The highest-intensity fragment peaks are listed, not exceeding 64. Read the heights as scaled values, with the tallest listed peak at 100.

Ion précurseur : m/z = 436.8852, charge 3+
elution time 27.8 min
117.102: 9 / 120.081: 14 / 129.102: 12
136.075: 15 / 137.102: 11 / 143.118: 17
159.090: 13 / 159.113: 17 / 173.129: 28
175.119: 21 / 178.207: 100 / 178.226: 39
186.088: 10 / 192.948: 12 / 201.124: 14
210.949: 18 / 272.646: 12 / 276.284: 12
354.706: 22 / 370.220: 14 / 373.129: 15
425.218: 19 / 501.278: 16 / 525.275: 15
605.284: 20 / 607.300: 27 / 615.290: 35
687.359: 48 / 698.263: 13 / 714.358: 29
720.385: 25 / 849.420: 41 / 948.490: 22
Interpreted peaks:
- 175.119: y1
- 607.300: y5
- 720.385: y6
- 849.420: y7
- 425.218: y7^2
- 948.490: y8
- 525.275: y9^2
- 605.284: y10^2
Candidate: VC(+57.02)TVELSC(+57.02)KGR
Posterior probability: 99%
Competing matches: n/a
Modifications: carbamidomethylation on C2 and carbamidomethylation on C8; Formula: C52H93N17O18S2; Mass error: +0.9 ppm; Matched intensity: 26%; Cleavages seen: 7 of 10; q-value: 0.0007; Protein's organism: Macaca mulatta; Measured neutral mass: 1307.634 Da; Order not fixed by the main ion series: S7-G10

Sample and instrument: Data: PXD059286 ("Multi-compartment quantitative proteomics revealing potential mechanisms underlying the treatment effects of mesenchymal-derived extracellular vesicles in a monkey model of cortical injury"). The sample derives from Macaca mulatta. Conditions of this sample: material: depleted plasma; health: cortical injury of primary motor cortex; time: 14 days after injury (before second infusion). Cleaved with trypsin. Recorded with HCD fragmentation (instrument: Orbitrap Fusion Lumos).